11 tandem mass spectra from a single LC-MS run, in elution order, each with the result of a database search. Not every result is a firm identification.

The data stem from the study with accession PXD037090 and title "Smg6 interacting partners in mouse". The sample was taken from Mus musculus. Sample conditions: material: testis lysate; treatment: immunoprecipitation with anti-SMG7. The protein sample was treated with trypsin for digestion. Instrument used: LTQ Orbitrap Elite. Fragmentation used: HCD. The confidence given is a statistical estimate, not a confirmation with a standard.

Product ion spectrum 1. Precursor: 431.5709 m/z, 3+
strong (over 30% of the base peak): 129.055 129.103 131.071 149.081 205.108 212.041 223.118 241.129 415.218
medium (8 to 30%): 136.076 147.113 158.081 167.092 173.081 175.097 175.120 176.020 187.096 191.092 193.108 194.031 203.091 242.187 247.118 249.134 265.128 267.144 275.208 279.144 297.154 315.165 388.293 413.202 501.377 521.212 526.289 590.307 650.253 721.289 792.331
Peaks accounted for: 147.11 y1 +K | 275.21 y2 +K | 388.29 y3 +L | 501.38 y4 +L | 521.21 b5 | 650.25 b6 +E | 721.29 b7 +A | 792.33 b8 +A | 129.10 y1-H2O
Sequence: [Gln->pyro-Glu]-QGNHTEAALLKK
Reliability: 90%
Lower-ranked matches: none
Measured neutral mass: 1291.691 Da

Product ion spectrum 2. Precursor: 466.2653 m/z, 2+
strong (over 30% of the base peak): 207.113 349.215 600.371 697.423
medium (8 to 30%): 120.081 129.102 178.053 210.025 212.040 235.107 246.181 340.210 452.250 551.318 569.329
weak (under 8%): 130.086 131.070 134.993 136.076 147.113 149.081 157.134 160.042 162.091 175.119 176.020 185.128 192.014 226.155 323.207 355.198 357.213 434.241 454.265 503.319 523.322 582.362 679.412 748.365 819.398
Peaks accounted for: 147.11 y1 +K | 246.18 y2 +V | 503.32 y4 +KE | 600.37 y5 +P | 697.42 y6 +P | 349.22 y6++ | 235.11 b2 +SF | 129.10 y1-H2O | 130.09 y1-NH3 | 357.21 y3-H2O | 582.36 y5-H2O | 679.41 y6-H2O | 340.21 y6-H2O++ | 207.11 a2 | 226.16 int(PK) | 323.21 int(PPK) | 355.20 int(PKE) | 452.25 int(PPKE) | 454.27 int(PKEV) | 551.32 int(PPKEV) | 120.08 immonium F
Sequence: SFPPKEVK
Reliability: 99%
Lower-ranked matches: none
Measured neutral mass: 930.516 Da

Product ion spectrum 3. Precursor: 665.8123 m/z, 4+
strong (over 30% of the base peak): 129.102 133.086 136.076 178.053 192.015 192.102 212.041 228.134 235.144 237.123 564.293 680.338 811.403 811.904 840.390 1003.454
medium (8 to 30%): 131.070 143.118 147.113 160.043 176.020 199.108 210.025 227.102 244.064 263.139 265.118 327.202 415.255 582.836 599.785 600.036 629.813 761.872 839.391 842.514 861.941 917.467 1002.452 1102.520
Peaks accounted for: 147.11 y1 +K | 599.79 y21++++ | 265.12 b2 +YT | 129.10 y1-H2O | 237.12 a2 | 136.08 immonium Y | 600.04 y21++++ isotope
Sequence: YTPEEEQDLEKQGTEHDGQSLVK
Reliability: 60%
Lower-ranked matches: something unlisted (40%)
Measured neutral mass: 2659.220 Da

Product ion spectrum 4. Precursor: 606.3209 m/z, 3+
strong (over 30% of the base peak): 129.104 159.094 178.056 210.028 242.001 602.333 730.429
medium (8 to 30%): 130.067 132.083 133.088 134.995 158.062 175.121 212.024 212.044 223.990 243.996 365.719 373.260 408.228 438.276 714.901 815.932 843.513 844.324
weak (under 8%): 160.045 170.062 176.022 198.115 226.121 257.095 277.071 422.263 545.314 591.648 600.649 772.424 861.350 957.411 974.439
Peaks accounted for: 175.12 y1 +R | 373.26 y3 +VV | 545.31 y5 +GD | 602.33 y6 +G | 730.43 y7 +K | 365.72 y7++ | 843.51 y8 +L | 422.26 y8++ | 714.90 y13++ | 772.42 y14++ +D | 815.93 y15++ +S | 861.35 b7 | 974.44 b8 +I | 844.32 b7-NH3 | 957.41 b8-NH3 | 600.65 parent-NH3+++ | 159.09 immonium W
Sequence: WSDNKDDILKGGDVVR
Reliability: 90%
Lower-ranked matches: none
Measured neutral mass: 1815.941 Da

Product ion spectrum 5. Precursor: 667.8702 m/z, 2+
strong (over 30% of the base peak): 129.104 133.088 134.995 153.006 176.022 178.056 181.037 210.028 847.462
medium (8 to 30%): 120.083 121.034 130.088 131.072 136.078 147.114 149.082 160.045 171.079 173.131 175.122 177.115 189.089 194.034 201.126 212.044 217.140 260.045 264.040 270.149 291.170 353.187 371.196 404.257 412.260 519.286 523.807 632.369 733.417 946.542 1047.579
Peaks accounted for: 147.11 y1 +K | 291.17 y3 +GS | 404.26 y4 +L | 519.29 y5 +D | 632.37 y6 +I | 733.42 y7 +T | 847.46 y8 +N | 1047.58 y10 +TV | 189.09 b2 +ST | 129.10 y1-H2O | 130.09 y1-NH3 | 171.08 b2-H2O | 270.15 b3-H2O | 371.20 b4-H2O
Sequence: STVTVNTIDLGSK
Reliability: 90%
Lower-ranked matches: none
Measured neutral mass: 1333.726 Da

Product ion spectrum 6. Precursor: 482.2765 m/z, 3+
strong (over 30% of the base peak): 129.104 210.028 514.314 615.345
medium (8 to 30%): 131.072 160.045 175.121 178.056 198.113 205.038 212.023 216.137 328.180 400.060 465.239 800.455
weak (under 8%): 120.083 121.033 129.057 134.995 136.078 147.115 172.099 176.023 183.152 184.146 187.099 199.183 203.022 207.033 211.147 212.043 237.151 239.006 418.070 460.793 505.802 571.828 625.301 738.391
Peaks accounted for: 175.12 y1 +R | 514.31 y8++ | 571.83 y9++ +D | 615.35 y10++ +S | 216.14 b2 +SK | 800.46 y6-NH3 | 505.80 y8-NH3++
Sequence: SKSDPIMLLRER
Reliability: 90%
Lower-ranked matches: none
Measured neutral mass: 1443.808 Da

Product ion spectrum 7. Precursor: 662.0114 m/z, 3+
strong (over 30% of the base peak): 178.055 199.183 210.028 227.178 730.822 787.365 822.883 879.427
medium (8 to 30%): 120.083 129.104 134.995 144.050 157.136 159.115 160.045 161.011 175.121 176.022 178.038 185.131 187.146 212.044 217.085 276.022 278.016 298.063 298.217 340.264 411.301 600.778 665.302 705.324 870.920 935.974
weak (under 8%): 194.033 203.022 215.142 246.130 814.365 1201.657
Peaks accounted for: 175.12 y1 +R | 705.32 y6 | 600.78 y10++ | 665.30 y11++ +E | 730.82 y12++ +M | 787.37 y13++ +I | 822.88 y14++ +A | 879.43 y15++ +L | 935.97 y16++ +L | 227.18 b2 +LL | 340.26 b3 +L | 411.30 b4 +A | 814.37 y14-NH3++ | 870.92 y15-NH3++ | 199.18 a2 | 157.14 int(LA-CO) | 185.13 int(LA) | 217.09 int(ES) | 298.22 int(LLA)
Sequence: LLLAIMESRHDSENAER
Reliability: 45%
Lower-ranked matches: LLLALMESRHDSENAER (45%)
Measured neutral mass: 1983.012 Da

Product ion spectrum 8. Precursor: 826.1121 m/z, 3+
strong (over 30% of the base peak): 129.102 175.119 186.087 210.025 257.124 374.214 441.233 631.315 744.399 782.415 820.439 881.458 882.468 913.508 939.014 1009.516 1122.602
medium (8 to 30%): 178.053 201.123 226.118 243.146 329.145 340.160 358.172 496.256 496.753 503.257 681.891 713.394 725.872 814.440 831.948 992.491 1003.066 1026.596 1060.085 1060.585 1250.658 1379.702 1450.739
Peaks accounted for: 175.12 y1 +R | 374.21 y3 +QA | 503.26 y4 +E | 631.32 y5 +Q | 744.40 y6 +L | 881.46 y7 +H | 441.23 y7++ | 1009.52 y8 +Q | 1122.60 y9 +I | 1250.66 y10 +Q | 1379.70 y11 +E | 1450.74 y12 +A | 725.87 y12++ | 782.42 y13++ +I | 831.95 y14++ +V | 882.47 y15++ +T | 939.01 y16++ +L | 1003.07 y17++ +K | 1060.09 y18++ +N | 186.09 b2 +AN | 257.12 b3 +A | 358.17 b4 +T | 713.39 b7 +NKL | 814.44 b8 +T | 913.51 b9 +V | 1026.60 b10 +I | 992.49 y8-NH3 | 496.26 y8-H2O++ | 496.75 y8-NH3++ | 340.16 b4-H2O | 820.44 parent-NH3+++ | 201.12 int(TV) | 243.15 int(NK) | 329.15 int(AEQ) | 1060.59 y18++ isotope
Sequence: ANATNKLTVIAEQIQHLQEQAR
Reliability: 99%
Lower-ranked matches: none
Measured neutral mass: 2475.314 Da

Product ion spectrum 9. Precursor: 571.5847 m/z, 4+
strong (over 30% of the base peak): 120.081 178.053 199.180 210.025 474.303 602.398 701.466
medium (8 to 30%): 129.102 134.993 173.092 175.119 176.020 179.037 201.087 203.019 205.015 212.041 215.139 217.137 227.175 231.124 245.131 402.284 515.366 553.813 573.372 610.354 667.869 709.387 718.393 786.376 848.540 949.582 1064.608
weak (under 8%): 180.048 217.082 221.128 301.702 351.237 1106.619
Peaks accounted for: 402.28 y3 +VRK | 515.37 y4 +L | 602.40 y5 +S | 301.70 y5++ | 701.47 y6 +V | 351.24 y6++ | 848.54 y7 +F | 949.58 y8 +T | 1064.61 y9 +D | 227.18 b2 +LL | 1106.62 b10 | 553.81 b10++ | 610.35 b11++ +I | 667.87 b12++ +D | 718.39 b13++ +T | 129.10 y1-H2O | 709.39 b13-H2O++ | 199.18 a2 | 173.09 int(TA) | 201.09 int(AE) | 215.14 int(IT) | 217.08 int(DT) | 120.08 immonium F
Sequence: LLEKHITAAEIDTFVSLVRK
Reliability: 90%
Lower-ranked matches: none
Measured neutral mass: 2282.310 Da

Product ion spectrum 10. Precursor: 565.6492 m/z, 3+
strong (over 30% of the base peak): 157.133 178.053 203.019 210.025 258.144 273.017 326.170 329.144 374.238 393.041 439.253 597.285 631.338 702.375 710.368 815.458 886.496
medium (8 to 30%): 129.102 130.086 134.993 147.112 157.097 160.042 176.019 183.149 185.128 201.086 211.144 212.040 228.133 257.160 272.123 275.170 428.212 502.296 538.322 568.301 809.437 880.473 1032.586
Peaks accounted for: 147.11 y1 +K | 275.17 y2 +Q | 374.24 y3 +V | 502.30 y4 +Q | 631.34 y5 +E | 702.38 y6 +A | 815.46 y7 +L | 886.50 y8 +A | 157.10 b2 +VG | 272.12 b3 +D | 597.29 b6 +PLD | 710.37 b7 +L | 809.44 b8 +V | 880.47 b9 +A | 130.09 y1-NH3 | 257.16 y2-H2O | 258.14 y2-NH3 | 129.10 a2 | 157.13 int(AL-CO) | 183.15 int(PL-CO) | 185.13 int(AL) | 201.09 int(AE) | 211.14 int(PL) | 228.13 int(QV) | 326.17 int(DPL) | 329.14 int(AEQ) | 428.21 int(AEQV) | 439.25 int(PLDL) | 538.32 int(PLDLV)
Sequence: VGDPLDLVALAEQVQK
Reliability: 99%
Lower-ranked matches: none
Measured neutral mass: 1693.926 Da

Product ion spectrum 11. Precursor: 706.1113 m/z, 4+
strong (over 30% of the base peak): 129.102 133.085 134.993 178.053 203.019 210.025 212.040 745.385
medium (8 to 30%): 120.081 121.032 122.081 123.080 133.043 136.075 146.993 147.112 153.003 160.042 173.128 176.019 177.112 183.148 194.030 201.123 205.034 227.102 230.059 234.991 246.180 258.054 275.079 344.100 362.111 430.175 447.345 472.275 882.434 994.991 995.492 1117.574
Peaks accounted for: 147.11 y1 +K | 246.18 y2 +V | 472.28 y4 +PE | 745.39 y6 +C[Carbamidomethyl]I | 1117.57 y19++ | 275.08 b2 +C[Carbamidomethyl]N | 362.11 b3 +S | 129.10 y1-H2O | 258.05 b2-NH3 | 344.10 b3-H2O | 133.04 a1
Sequence: C[Carbamidomethyl]NSLLPLDDIVRVVTHEDC[Carbamidomethyl]IPEVK
Reliability: 90%
Lower-ranked matches: none
Measured neutral mass: 2820.416 Da